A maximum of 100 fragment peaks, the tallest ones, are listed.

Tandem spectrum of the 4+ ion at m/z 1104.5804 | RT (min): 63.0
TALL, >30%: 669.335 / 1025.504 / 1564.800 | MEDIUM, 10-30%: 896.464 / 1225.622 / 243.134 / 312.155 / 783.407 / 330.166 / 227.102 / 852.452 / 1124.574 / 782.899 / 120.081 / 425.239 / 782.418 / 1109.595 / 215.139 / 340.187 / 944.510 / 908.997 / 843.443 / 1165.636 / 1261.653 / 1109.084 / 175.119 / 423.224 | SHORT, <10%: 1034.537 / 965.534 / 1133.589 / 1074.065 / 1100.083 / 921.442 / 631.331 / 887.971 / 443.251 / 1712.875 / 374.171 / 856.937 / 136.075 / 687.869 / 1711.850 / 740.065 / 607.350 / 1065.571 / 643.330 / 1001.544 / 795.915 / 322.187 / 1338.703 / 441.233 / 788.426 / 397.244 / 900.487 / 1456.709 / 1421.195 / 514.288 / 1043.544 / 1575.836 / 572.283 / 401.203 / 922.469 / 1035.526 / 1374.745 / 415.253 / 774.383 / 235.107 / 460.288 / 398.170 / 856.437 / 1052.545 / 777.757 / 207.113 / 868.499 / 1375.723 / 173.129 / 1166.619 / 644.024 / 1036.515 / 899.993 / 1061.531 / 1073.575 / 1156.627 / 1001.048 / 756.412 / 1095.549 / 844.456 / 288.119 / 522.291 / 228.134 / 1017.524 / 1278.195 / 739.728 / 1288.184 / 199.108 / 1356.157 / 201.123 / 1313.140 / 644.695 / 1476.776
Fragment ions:
175.119 y1 +R
322.187 y2 +F
572.283 y4 +SY
669.335 y5 +P
782.418 y6 +L
896.464 y7 +N
1025.504 y8 +E
1124.574 y9 +V
1225.622 y10 +T
1338.703 y11 +I
1564.800 y13 +PE
782.899 y13++
856.437 y14++ +F
243.134 b2 +IE
330.166 b3 +S
443.251 b4 +I
1476.776 b14
1575.836 b15 +V
788.426 b15++
852.452 b16++ +Q
908.997 b17++ +I
965.534 b18++ +I
1073.575 b20++ +TD
1109.084 b21++ +A
1165.636 b22++ +L
774.383 y13-NH3++
312.155 b3-H2O
425.239 b4-H2O
522.291 b5-H2O
843.443 b16-H2O++
899.993 b17-H2O++
900.487 b17-NH3++
1156.627 b22-H2O++
215.139 a2
415.253 a4
173.129 int. SI-CO
199.108 int. PE-CO
201.123 int. SI
227.102 int. PE
228.134 int. VQ
288.119 int. TDA
340.187 int. PEI
374.171 int. LEM
398.170 int. SYF
401.203 int. ITDA
441.233 int. PEIT
120.081 imm. F
136.075 imm. Y
783.407 y13++ iso1
856.937 y14++ iso1
1109.595 b21++ iso1
Interpretation: IESIPLASTHAQDIVQIITDALLEMFPEITVENLPSYFR picked at isotope +1 (probable, 90%)
Modified residues: none
Molecular formula: C201H317N47O62S
Matched intensity: 70%
Cleavages seen: 23 of 38
Protein match: Thioredoxin domain-containing protein 16 (TXNDC16, Q9P2K2)
Order not shown by the fragments: I1-E2, P5-I14, T19-D20, L23-M25, P27-E28, S36-Y37

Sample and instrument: Source organism: Homo sapiens. The digesting enzyme was trypsin. Fragmentation method: HCD.